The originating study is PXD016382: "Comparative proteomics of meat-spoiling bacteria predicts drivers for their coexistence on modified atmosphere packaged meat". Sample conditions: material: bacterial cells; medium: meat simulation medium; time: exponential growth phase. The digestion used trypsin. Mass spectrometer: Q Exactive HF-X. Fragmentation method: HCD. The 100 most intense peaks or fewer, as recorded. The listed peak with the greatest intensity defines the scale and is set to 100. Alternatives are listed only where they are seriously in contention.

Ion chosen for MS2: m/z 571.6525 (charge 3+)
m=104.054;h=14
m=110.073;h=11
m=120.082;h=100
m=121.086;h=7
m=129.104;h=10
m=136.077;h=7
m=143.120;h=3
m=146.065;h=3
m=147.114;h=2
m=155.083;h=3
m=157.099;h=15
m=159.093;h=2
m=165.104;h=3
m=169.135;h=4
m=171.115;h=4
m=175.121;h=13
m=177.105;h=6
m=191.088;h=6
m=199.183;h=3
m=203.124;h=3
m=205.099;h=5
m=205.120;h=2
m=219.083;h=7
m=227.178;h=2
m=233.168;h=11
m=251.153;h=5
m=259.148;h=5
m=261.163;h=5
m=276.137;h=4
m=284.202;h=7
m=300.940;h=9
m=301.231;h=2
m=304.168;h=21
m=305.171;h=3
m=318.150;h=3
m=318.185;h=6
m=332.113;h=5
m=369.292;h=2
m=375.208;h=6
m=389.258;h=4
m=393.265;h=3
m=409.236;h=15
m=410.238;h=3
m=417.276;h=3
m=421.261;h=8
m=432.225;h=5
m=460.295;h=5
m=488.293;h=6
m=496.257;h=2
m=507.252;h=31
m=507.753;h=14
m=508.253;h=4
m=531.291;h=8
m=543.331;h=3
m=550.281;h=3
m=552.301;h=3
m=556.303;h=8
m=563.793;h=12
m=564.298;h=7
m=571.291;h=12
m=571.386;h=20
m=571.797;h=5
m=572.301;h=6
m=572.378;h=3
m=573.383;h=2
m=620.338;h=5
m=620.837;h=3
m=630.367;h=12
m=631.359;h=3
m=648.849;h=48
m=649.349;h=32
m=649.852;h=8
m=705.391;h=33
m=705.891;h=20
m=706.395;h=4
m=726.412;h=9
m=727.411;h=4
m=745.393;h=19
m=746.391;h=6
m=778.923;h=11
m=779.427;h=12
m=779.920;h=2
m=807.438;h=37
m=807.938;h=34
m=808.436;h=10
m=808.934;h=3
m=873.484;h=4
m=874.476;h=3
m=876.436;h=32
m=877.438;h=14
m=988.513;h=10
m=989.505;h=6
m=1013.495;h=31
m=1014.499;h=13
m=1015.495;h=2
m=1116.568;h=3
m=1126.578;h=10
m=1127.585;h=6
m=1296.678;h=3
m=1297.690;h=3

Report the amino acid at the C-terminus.
Arginine, symbol R.

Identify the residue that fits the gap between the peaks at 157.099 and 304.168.
It works out to 147.069, which fits phenylalanine (F) (residue mass 147.068).

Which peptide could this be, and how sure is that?
VGFLGLLHMDVVQER (99%)

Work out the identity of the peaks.
104.054 = immonium M | 110.073 = immonium H | 120.082 = immonium F | 121.086 = immonium F isotope | 129.104 = a2 | 143.120 = LG-CO internal | 157.099 = b2 | 171.115 = LG internal | 175.121 = y1 | 177.105 = GF-CO internal | 199.183 = LL-CO internal | 205.099 = GF internal | 227.178 = LL internal | 233.168 = FL-CO internal | 251.153 = LH internal | 261.163 = FL internal | 284.202 = LGL internal | 304.168 = b3 | 305.171 = b3 isotope | 318.185 = GFL internal | 375.208 = GFLG internal | 421.261 = GLLH internal | 432.225 = y3 | 507.252 = y8^2+ | 507.753 = y8^2+ isotope | 508.253 = y8^2+ 2nd isotope | 531.291 = y4 | 563.793 = y9^2+ | 564.298 = y9^2+ isotope | 620.338 = y10^2+ | 620.837 = y10^2+ isotope | 630.367 = y5 | 648.849 = y11^2+ | 649.349 = y11^2+ isotope | 649.852 = y11^2+ 2nd isotope | 705.391 = b13^2+ | 705.891 = b13^2+ isotope | 706.395 = b13^2+ 2nd isotope | 745.393 = y6 | 746.391 = y6 isotope | 778.923 = y13^2+ | 779.427 = y13^2+ isotope | 807.438 = y14^2+ | 807.938 = y14^2+ isotope | 808.436 = y14^2+ 2nd isotope | 808.934 = y14^2+ 3rd isotope | 876.436 = y7 | 877.438 = y7 isotope | 1013.495 = y8 | 1014.499 = y8 isotope | 1015.495 = y8 2nd isotope | 1126.578 = y9 | 1127.585 = y9 isotope | 1296.678 = y11 | 1297.690 = y11 isotope

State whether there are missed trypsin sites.
Missed cleavages: none.

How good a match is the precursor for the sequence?
Against the calculated m/z of 571.6433, the error is +16.2 ppm.